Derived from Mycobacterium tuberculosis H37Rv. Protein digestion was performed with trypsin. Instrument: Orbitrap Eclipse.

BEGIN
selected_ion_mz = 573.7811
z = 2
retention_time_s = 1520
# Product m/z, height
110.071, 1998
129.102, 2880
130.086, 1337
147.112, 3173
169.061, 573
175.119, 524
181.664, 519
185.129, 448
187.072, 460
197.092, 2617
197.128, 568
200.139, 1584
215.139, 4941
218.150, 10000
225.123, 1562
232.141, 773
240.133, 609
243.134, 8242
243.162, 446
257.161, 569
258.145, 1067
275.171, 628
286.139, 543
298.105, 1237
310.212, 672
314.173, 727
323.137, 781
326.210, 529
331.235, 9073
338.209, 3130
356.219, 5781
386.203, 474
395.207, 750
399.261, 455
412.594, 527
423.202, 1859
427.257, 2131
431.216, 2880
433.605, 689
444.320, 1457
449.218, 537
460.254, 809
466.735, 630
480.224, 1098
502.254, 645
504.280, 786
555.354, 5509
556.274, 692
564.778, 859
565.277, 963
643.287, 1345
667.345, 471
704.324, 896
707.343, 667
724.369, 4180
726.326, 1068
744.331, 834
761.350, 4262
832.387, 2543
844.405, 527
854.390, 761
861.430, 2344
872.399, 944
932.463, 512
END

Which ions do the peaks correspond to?
724.369 [y6]; 147.112 [y1]; 129.102 [y1-18]; 431.216 [y7^2]; 197.092 [b2-18]; 861.430 [y7]; 110.071 [H immonium]; 423.202 [b4]; 643.287 [b6]; 130.086 [y1-17]; 480.224 [b5]; 726.326 [b7-18]; 258.145 [a3]; 565.277 [prec-17^2]; 872.399 [b8]; 564.778 [prec-18^2]; 744.331 [b7]; 504.280 [y4]; 854.390 [b8-18]; 395.207 [a4]; 707.343 [y6-17]; 502.254 [y9^2]; 466.735 [y8^2]; 275.171 [y2]; 257.161 [y2-18]; 286.139 [b3]; 844.405 [y7-17]; 932.463 [y8]; 386.203 [y3-17]; 667.345 [y5]

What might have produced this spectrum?
(+42.01)-TAAHGYTQQK, confident
Probable second peptide in the scan: EGEAGEDEVGR/2 at m/z 574.25, with 175.119 [y1]; 187.072 [b2]; 232.141 [y2]; 460.254 [y4]; 704.324 [y6]; 761.350 [y7]; 832.387 [y8]